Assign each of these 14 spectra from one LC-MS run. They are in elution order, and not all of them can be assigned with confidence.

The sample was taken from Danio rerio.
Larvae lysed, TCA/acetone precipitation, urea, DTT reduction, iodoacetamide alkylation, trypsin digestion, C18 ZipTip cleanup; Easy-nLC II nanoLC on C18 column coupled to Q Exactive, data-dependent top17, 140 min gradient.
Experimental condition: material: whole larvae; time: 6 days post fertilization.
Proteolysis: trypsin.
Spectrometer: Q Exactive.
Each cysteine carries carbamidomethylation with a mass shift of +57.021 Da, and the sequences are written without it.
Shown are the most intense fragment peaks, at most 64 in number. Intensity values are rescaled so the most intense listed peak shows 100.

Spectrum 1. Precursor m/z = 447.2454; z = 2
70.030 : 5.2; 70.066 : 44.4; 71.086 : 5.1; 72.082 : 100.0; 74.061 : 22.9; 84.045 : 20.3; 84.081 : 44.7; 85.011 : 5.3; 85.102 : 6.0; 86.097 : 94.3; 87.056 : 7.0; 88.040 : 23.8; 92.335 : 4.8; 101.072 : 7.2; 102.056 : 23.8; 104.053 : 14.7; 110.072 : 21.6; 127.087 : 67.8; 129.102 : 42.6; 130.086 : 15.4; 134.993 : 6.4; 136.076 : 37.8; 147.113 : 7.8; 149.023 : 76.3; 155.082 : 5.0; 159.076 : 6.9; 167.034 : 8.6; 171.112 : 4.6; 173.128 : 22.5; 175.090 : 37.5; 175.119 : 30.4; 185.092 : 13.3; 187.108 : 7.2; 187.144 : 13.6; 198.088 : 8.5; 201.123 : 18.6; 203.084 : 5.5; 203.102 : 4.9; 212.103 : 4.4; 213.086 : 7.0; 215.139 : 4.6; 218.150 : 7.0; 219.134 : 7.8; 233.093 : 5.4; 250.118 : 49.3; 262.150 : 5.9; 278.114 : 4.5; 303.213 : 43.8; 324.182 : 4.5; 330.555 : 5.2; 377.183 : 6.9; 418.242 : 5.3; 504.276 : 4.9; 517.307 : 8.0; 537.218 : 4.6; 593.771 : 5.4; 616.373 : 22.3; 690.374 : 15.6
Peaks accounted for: Imm-V at 72.08; Imm-K-NH3 at 84.08; a1 at 87.06; Imm-D at 88.04; Imm-Y at 136.08; y1 at 175.12; a2 at 250.12; b2 at 278.11; y2 at 303.21; b3 at 377.18; y3 at 418.24; y4 at 517.31; y5 at 616.37
Possible sequences: {"NYVVDKR": "highly likely"}
Modified residues: none | Formula: C39H64N12O12 | Monoisotopic mass: 892.4767 Da | Precursor mass error: -0.5 ppm | Matched intensity: 34% | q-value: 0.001 | Neutral mass: 892.476 Da

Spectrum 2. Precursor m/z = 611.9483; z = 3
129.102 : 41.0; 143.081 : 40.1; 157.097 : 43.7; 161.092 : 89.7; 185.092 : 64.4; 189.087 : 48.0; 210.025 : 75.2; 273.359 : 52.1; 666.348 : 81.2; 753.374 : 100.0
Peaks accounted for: int PS-CO at 157.10; a2 at 161.09; int PS at 185.09; b2 at 189.09; y6 at 666.35; y7 at 753.37
Possible sequences: {"TSSTSSSAPSSTSTSTTTR": "about even"}
Neutral mass: 1832.823 Da

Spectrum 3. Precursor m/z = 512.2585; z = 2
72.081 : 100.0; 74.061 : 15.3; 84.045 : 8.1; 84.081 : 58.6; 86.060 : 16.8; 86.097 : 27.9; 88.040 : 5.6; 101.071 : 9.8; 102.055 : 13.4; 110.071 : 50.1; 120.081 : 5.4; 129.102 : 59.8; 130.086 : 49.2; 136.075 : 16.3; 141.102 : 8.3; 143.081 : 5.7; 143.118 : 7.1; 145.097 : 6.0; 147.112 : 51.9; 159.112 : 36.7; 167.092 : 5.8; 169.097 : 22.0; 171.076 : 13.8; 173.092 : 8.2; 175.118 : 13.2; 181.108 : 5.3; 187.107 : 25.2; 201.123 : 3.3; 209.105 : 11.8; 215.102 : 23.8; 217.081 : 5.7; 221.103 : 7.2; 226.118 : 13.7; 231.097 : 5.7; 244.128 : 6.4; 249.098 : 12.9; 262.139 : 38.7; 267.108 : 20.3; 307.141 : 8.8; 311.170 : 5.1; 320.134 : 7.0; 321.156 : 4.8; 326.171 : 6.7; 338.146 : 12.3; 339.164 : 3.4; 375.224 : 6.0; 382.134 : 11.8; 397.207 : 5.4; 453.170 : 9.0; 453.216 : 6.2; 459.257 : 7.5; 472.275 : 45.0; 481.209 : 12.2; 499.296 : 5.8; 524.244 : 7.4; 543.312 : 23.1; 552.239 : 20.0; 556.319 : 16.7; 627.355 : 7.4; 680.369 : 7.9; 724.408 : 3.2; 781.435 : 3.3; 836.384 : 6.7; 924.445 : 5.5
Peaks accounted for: Imm-V at 72.08; Imm-E-H2O at 84.05; Imm-K-NH3 at 84.08; Imm-L/I at 86.10; Imm-D at 88.04; Imm-E at 102.06; Imm-H at 110.07; y1-H2O at 129.10; y1-NH3 at 130.09; int AP-CO at 141.10; y1 at 147.11; int AP at 169.10; int HA-CO at 181.11; a2 at 187.11; int HA at 209.11; b2 at 215.10; y2-H2O at 244.13; int EH-H2O at 249.10; y2 at 262.14; int EH at 267.11; int EHA-H2O at 320.13; int PLD at 326.17; int EHA at 338.15; y3 at 375.22; int DEH at 382.13; int APLD at 397.21; int DEHA at 453.17; y4 at 472.28; a5 at 524.24; y5 at 543.31; b5 at 552.24; y6 at 680.37; y8 at 924.45
Possible sequences: {"VDEHAPLDK": "almost certain"}
Modified residues: none | Formula: C44H70N12O16 | Monoisotopic mass: 1022.5033 Da | Precursor mass error: -0.8 ppm | Matched intensity: 73% | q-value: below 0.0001 | Neutral mass: 1022.502 Da

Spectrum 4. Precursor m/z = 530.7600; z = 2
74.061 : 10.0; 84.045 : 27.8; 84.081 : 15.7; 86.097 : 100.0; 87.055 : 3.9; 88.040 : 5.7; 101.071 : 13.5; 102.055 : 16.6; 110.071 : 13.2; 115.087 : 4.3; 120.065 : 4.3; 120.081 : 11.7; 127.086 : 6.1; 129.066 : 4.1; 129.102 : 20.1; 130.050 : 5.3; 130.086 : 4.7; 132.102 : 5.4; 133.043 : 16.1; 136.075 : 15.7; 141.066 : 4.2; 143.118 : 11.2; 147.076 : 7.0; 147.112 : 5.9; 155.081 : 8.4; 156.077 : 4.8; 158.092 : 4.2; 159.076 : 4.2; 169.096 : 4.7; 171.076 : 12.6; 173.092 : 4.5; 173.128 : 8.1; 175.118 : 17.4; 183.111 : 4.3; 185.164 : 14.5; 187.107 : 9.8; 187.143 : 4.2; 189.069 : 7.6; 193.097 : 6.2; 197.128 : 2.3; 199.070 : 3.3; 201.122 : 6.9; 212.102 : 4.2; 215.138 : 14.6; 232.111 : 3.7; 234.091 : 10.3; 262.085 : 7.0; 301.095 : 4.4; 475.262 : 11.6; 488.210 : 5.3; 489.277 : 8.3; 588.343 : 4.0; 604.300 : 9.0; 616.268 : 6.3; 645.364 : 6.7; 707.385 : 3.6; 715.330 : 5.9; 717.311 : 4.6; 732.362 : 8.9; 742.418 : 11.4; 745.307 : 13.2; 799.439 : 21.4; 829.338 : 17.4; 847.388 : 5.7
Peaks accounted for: Imm-T at 74.06; Imm-L/I at 86.10; a1 at 133.04; y1-NH3 at 158.09; y1 at 175.12; int GPG at 212.10; a2 at 234.09; b2 at 262.09; b3-H2O at 301.10; y5 at 475.26; y6 at 588.34; y7 at 645.36; y8 at 742.42; y9 at 799.44
Possible sequences: {"CTGPGLGSGVR": "highly likely"}
Modified residues: only the fixed ones | Formula: C42H73N15O15S | Monoisotopic mass: 1059.5131 Da | Precursor mass error: -7.2 ppm | Matched intensity: 35% | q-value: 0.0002 | Neutral mass: 1059.505 Da

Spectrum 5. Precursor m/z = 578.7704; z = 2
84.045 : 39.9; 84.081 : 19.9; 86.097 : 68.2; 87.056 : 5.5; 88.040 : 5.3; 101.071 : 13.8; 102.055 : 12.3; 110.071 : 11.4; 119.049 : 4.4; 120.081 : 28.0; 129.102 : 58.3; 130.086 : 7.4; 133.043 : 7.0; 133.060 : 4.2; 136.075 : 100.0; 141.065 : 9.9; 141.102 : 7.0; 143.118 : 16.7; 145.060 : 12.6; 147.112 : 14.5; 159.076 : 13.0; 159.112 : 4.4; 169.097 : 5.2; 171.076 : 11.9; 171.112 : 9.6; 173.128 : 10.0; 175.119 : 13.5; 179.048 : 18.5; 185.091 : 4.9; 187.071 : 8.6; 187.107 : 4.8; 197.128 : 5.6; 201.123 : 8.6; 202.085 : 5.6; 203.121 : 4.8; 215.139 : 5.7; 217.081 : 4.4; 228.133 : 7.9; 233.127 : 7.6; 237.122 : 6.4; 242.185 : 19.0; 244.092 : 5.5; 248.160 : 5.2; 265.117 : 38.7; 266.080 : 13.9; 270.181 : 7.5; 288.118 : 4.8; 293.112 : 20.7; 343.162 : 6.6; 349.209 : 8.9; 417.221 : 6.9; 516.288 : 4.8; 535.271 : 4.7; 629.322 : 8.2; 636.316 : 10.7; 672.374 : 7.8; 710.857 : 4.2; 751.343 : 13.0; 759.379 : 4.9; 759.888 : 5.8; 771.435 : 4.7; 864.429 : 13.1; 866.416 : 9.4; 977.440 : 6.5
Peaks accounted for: Imm-E-H2O at 84.05; Imm-K-NH3 at 84.08; Imm-L/I at 86.10; Imm-D at 88.04; Imm-E at 102.06; y1-H2O at 129.10; y1-NH3 at 130.09; Imm-Y at 136.08; y1 at 147.11; y2 at 248.16; a2 at 265.12; int TGE at 288.12; b2 at 293.11; y3 at 349.21; y5 at 535.27; y6 at 636.32; y7 at 751.34; y8 at 864.43
Possible sequences: {"YEIDTGETTK": "almost certain"}
Modified residues: none | Formula: C49H77N11O21 | Monoisotopic mass: 1155.5295 Da | Precursor mass error: -2.9 ppm | Matched intensity: 53% | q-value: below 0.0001 | Neutral mass: 1155.526 Da

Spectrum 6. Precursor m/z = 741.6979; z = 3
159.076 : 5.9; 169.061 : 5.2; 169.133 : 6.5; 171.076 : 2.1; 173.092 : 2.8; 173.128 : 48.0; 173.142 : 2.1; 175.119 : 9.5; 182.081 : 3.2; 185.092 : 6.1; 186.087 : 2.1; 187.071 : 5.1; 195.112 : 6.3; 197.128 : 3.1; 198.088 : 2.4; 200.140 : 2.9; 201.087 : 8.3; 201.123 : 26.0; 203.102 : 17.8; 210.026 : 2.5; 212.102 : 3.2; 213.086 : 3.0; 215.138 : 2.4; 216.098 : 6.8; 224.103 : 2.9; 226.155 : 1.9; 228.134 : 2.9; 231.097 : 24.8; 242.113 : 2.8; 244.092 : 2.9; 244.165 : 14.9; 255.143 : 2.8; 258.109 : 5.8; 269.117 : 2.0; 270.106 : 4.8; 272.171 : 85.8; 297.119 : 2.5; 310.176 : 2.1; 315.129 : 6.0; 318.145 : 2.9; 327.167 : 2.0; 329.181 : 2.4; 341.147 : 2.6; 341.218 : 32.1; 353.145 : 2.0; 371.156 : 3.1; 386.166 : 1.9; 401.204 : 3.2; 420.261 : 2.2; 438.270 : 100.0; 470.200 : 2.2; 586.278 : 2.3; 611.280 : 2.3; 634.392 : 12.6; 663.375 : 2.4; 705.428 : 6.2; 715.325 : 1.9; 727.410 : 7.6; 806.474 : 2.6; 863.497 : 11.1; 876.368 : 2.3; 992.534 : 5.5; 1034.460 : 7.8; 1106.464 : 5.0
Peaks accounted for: int GT at 159.08; int EG-H2O at 169.06; int PV-CO at 169.13; int TA at 173.09; a2 at 173.13; int TT-H2O at 185.09; int GQ at 186.09; int EG at 187.07; int PP at 195.11; int PV at 197.13; int AE at 201.09; b2 at 201.12; int TT at 203.10; int TE-H2O at 213.09; y2-H2O at 226.16; int TE at 231.10; y2 at 244.17; int QE at 258.11; int EGQ-H2O at 297.12; int EGQ at 315.13; int GTAP at 327.17; y3 at 341.22; int AEGQ at 386.17; b4 at 401.20; y4-H2O at 420.26; y4 at 438.27; b6 at 586.28; y6 at 634.39; y7 at 705.43; b7 at 715.33; y8 at 806.47; y9 at 863.50; y10 at 992.53
Possible sequences: {"TVAEGQEGAEGTTEGTAPVPPPK": "almost certain"}
Modified residues: none | Formula: C94H151N25O37 | Monoisotopic mass: 2222.0703 Da | Precursor mass error: +0.7 ppm | Matched intensity: 67% | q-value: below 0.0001 | Neutral mass: 2222.072 Da

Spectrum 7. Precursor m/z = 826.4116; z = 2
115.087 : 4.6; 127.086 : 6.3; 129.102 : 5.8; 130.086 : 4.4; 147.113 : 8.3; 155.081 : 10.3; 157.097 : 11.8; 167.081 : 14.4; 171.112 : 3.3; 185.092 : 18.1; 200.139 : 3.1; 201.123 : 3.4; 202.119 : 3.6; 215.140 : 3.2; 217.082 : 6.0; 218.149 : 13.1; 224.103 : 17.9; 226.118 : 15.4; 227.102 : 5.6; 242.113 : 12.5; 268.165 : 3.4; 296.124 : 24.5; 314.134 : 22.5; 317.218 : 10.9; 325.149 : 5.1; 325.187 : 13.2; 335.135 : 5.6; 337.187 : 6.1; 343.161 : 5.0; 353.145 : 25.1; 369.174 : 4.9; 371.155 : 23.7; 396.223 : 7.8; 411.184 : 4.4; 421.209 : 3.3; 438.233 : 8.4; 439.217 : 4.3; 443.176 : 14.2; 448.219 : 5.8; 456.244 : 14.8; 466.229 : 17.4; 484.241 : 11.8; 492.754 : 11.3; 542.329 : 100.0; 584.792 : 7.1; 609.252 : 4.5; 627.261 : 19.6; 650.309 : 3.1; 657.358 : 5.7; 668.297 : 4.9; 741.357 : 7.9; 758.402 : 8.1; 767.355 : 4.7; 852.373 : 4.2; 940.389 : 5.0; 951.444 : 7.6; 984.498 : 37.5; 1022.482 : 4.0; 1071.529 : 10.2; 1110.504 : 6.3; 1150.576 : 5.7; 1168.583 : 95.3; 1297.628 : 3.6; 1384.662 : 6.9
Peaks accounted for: int GP-CO at 127.09; y1-H2O at 129.10; y1-NH3 at 130.09; y1 at 147.11; int GP at 155.08; int PS-CO at 157.10; int PS-H2O at 167.08; b2 at 171.11; int PS at 185.09; y2-H2O at 200.14; y2-NH3 at 201.12; int SE at 217.08; y2 at 218.15; int GPS-H2O at 224.10; int PQ at 226.12; int EP at 227.10; int GPS at 242.11; b3 at 268.17; int PSE-H2O at 296.12; int PSE at 314.13; y3 at 317.22; int PQV at 325.19; b4-H2O at 337.19; int GPSE at 371.16; int PQVA at 396.22; int PSEP at 411.18; int PETD at 443.18; a5 at 456.24; b5-H2O at 466.23; b5 at 484.24; y9++ at 492.75; y5 at 542.33; y11++ at 584.79; int PSPETD at 627.26; b7-H2O at 650.31; y6 at 657.36; y14++ at 741.36; y7 at 758.40; y9 at 984.50; y10 at 1071.53; b11 at 1110.50; y11-H2O at 1150.58; y11 at 1168.58; y12 at 1297.63; y13 at 1384.66
Possible sequences: {"IGPSEPSPETDPQVAK": "almost certain"}
Modified residues: none | Formula: C71H114N18O27 | Monoisotopic mass: 1650.8101 Da | Precursor mass error: -0.9 ppm | Matched intensity: 85% | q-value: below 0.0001 | Neutral mass: 1650.809 Da

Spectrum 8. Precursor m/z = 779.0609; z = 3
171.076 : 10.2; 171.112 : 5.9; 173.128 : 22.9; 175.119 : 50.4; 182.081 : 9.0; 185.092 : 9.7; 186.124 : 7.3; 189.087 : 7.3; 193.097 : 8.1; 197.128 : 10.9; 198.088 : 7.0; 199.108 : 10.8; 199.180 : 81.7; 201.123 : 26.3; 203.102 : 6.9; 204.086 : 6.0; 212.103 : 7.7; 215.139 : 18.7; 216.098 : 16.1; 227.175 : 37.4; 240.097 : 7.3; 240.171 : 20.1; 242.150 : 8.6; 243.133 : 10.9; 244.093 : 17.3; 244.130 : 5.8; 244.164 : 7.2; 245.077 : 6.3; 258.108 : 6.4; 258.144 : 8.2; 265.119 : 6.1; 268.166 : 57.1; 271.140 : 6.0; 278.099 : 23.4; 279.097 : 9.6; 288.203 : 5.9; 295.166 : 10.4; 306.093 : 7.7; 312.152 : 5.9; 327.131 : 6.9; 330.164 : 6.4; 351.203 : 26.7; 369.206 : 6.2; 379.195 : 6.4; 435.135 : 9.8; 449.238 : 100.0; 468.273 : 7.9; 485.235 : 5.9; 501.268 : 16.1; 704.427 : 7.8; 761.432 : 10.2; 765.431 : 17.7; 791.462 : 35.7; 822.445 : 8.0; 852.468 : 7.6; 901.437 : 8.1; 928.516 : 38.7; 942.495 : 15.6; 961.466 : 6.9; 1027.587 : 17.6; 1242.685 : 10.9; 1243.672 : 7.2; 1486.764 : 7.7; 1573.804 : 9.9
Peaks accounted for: y1 at 175.12; int GGT-H2O at 198.09; a2 at 199.18; int GGT at 216.10; b2 at 227.18; int GGE at 244.09; int GTV at 258.14; y2 at 288.20; y6 at 704.43; y7 at 791.46; y8 at 928.52; y9 at 1027.59; y12 at 1242.69
Possible sequences: {"IITSSSSSSGGEGGTVHSTTTIIR": "highly likely"}
Modified residues: none | Formula: C95H163N29O39 | Monoisotopic mass: 2334.1663 Da | Precursor mass error: -2.3 ppm | Matched intensity: 34% | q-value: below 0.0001 | Neutral mass: 2334.161 Da

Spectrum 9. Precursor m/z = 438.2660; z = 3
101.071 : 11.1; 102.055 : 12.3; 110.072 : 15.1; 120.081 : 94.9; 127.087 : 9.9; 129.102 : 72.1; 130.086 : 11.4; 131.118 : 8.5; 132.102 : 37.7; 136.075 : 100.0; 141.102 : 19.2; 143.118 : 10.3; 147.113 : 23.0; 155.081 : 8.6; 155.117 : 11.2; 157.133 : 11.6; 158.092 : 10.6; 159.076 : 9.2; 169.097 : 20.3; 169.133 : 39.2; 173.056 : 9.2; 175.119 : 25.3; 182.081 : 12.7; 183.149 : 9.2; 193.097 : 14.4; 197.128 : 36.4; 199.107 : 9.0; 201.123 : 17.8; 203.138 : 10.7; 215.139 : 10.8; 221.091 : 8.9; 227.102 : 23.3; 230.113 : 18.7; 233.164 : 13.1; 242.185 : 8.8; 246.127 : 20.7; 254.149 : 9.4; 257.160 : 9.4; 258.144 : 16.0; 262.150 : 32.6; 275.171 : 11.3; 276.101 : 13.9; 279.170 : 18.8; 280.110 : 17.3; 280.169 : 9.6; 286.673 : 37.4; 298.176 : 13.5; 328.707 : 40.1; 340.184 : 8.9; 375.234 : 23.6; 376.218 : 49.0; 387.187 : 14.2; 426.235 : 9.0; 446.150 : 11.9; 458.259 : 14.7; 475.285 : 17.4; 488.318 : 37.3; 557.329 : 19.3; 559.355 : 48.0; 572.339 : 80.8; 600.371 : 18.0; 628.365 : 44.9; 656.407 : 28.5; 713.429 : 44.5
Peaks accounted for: Imm-Q at 101.07; y1-H2O at 129.10; y1-NH3 at 130.09; y1 at 147.11; b2 at 242.19; y2-H2O at 257.16; y2-NH3 at 258.14; y2 at 275.17; b5++ at 279.17; y5++ at 286.67; int PVT at 298.18; y3 at 376.22; int TDVA at 387.19; int PVTQ at 426.24; b4 at 458.26; y4 at 475.29; b5 at 557.33; y5 at 572.34; a6 at 600.37; b6 at 628.37
Possible sequences: {"KLTDVAIPVTQK": "almost certain"}
Modified residues: none | Formula: C59H105N15O18 | Monoisotopic mass: 1311.7762 Da | Precursor mass error: -0.0 ppm | Matched intensity: 34% | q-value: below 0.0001 | Neutral mass: 1311.776 Da

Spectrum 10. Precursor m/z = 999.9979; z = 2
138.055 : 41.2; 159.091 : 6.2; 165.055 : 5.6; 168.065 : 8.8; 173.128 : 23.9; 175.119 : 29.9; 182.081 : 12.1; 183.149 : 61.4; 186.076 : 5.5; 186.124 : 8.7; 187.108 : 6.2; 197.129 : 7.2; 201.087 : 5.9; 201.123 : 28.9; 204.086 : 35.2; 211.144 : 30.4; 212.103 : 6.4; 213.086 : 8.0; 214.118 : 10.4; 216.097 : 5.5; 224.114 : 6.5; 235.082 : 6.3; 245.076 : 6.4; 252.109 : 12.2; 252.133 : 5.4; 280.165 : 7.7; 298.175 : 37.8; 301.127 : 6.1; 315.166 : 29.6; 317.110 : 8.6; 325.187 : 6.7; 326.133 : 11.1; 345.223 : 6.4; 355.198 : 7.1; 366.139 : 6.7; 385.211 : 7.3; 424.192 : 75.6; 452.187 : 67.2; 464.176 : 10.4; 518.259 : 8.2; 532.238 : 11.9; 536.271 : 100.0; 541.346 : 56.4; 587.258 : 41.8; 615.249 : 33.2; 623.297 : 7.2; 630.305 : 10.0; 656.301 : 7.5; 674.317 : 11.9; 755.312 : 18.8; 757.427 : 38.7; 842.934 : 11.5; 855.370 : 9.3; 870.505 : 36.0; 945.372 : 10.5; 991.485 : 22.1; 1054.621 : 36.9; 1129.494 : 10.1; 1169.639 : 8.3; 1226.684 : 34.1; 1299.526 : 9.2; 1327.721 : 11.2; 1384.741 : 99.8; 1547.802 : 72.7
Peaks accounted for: int IS-CO at 173.13; y1 at 175.12; int PV at 197.13; b2 at 201.09; int IS at 201.12; int GTG at 216.10; int NH-CO at 224.11; int NH at 252.11; int HY at 301.13; y3 at 345.22; a4 at 424.19; b4 at 452.19; b9-H2O++ at 464.18; y5 at 541.35; a5 at 587.26; b5 at 615.25; b13-H2O++ at 656.30; b7-H2O at 755.31; y7 at 757.43; y16++ at 842.93; y8 at 870.51; b9 at 945.37; p-NH3++ at 991.49; y10 at 1054.62; b11 at 1129.49; y11 at 1169.64; y12 at 1226.68; y13 at 1327.72; y14 at 1384.74; y15 at 1547.80
Possible sequences: {"AENHYGTGDAIISEPVVAR": "almost certain"}
Modified residues: none | Formula: C86H135N25O30 | Monoisotopic mass: 1997.9807 Da | Precursor mass error: +0.3 ppm | Matched intensity: 60% | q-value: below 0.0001 | Neutral mass: 1997.981 Da

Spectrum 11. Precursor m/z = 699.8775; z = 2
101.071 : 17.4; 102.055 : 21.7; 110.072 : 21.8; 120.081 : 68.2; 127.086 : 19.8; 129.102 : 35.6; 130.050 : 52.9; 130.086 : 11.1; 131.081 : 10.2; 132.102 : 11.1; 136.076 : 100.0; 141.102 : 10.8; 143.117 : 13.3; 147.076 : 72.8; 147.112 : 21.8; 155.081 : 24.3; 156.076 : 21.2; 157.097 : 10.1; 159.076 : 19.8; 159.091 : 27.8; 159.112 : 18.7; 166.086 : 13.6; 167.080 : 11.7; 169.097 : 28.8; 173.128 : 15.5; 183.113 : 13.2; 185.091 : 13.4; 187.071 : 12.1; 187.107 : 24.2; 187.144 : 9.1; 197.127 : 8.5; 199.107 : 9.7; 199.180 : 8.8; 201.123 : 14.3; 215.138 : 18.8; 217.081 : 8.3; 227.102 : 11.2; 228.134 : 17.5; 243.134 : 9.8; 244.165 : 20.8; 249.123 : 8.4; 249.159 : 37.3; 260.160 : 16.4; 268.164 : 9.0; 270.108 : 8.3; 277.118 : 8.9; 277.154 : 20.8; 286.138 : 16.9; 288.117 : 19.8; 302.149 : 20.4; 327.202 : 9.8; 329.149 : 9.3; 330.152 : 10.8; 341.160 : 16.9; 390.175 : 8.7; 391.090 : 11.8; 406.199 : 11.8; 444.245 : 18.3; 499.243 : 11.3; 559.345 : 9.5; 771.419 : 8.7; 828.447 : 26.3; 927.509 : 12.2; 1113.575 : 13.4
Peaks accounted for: Imm-E at 102.06; y1-H2O at 129.10; y1-NH3 at 130.09; y1 at 147.11; a2 at 159.11; b2-H2O at 169.10; b2 at 187.11; b3-H2O at 268.16; y5 at 559.35; y7 at 771.42; y8 at 828.45; y9 at 927.51; y11 at 1113.58
Possible sequences: {"VSVGEVGPDGLIEK": "highly likely"}
Modified residues: none | Formula: C61H103N15O22 | Monoisotopic mass: 1397.7402 Da | Precursor mass error: +0.2 ppm | Matched intensity: 20% | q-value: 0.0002 | Neutral mass: 1397.740 Da

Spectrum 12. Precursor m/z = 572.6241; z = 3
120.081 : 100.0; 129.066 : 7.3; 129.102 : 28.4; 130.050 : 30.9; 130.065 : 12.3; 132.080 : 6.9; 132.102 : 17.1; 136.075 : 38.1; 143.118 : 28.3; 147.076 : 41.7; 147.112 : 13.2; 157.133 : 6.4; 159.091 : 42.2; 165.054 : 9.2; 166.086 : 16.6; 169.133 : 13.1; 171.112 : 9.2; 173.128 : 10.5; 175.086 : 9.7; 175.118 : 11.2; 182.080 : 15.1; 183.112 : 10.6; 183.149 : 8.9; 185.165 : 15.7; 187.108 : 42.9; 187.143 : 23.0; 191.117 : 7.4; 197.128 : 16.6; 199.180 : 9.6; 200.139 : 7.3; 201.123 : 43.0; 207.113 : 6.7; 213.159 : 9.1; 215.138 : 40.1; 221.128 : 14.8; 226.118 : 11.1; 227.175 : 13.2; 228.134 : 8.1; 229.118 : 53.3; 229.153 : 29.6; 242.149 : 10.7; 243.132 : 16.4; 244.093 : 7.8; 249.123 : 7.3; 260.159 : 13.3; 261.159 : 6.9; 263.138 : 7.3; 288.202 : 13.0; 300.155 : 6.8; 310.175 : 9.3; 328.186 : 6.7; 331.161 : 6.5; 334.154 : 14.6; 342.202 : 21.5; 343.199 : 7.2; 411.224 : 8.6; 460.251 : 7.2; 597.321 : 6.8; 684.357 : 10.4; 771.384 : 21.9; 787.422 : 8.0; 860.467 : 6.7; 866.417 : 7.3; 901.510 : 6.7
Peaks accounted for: Imm-F at 120.08; y1-H2O at 129.10; Imm-Y at 136.08; y2-NH3++ at 147.08; y1 at 147.11; Imm-W at 159.09; int EGI at 300.16; y2 at 310.18; b2 at 334.15; y3 at 411.22; y5 at 597.32; y6 at 684.36; y7 at 771.38
Possible sequences: {"FWLQAEGISSSVTYK": "almost certain"}
Modified residues: none | Formula: C80H118N18O24 | Monoisotopic mass: 1714.8566 Da | Precursor mass error: -3.6 ppm | Matched intensity: 32% | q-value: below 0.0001 | Neutral mass: 1714.850 Da

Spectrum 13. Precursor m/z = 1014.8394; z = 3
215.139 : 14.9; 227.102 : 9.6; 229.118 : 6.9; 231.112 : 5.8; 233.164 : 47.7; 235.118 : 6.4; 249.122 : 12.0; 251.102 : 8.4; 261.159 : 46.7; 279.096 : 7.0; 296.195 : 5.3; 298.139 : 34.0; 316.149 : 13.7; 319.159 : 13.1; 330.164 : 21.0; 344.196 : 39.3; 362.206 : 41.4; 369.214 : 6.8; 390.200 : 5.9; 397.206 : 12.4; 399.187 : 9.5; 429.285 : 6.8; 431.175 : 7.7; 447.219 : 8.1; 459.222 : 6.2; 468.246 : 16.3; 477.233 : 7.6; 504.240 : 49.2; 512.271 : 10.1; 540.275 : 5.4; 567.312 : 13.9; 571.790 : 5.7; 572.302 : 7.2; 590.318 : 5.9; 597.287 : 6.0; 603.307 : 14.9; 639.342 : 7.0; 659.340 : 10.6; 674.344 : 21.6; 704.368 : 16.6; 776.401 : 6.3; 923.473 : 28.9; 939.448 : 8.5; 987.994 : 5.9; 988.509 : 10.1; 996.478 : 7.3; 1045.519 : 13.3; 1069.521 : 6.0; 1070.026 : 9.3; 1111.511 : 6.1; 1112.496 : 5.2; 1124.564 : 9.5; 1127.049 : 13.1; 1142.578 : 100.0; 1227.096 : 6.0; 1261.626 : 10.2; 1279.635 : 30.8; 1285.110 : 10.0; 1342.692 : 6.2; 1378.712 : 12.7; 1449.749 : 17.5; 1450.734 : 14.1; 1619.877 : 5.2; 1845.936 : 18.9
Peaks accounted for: int TL at 215.14; int EP at 227.10; int LD at 229.12; int FT-H2O at 231.11; a2 at 233.16; int HP at 235.12; int FT at 249.12; int DY-CO at 251.10; b2 at 261.16; int DY at 279.10; int PEA at 298.14; int LDS at 316.15; y3 at 319.16; int TLD at 330.16; b3-H2O at 344.20; b3 at 362.21; y4 at 390.20; int PEAV at 397.21; int DSLD at 431.18; y5 at 447.22; int PEAVA at 468.25; int FTLD at 477.23; y6 at 504.24; int PEAVAV at 567.31; y14++ at 571.79; b5-H2O at 572.30; b5 at 590.32; y7 at 603.31; b6-H2O at 659.34; y8 at 674.34; y21++ at 923.47; y22++ at 987.99; y12 at 988.51; y13 at 1045.52; y23++ at 1069.52; y23++ 13C at 1070.03; y14-H2O at 1124.56; y24++ at 1127.05; y14 at 1142.58; y26++ at 1227.10; y15-H2O at 1261.63; y15 at 1279.64; y16 at 1378.71; y17 at 1449.75; y21 at 1845.94
Possible sequences: {"LFTLDSLDYEPEAVAVHPGGGTVAVGGADGK": "almost certain"}
Modified residues: none | Formula: C135H208N34O46 | Monoisotopic mass: 3041.4982 Da | Precursor mass error: -0.6 ppm | Matched intensity: 84% | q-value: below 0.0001 | Neutral mass: 3041.496 Da

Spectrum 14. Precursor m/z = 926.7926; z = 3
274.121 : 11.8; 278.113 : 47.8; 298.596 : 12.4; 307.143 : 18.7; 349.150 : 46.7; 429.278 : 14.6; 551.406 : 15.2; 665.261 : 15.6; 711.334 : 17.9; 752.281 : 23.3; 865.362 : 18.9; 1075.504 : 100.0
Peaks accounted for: b2 at 278.11; y2 at 307.14; b3 at 349.15; y5 at 665.26; y6 at 752.28; y7 at 865.36; y9 at 1075.50
Possible sequences: {"YNALFTPDELQQVALPLLSNEDCK": "highly likely"}
Modified residues: only the fixed ones | Formula: C123H192N30O41S | Monoisotopic mass: 2777.3582 Da | Precursor mass error: -0.8 ppm | Matched intensity: 79% | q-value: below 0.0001 | Neutral mass: 2777.356 Da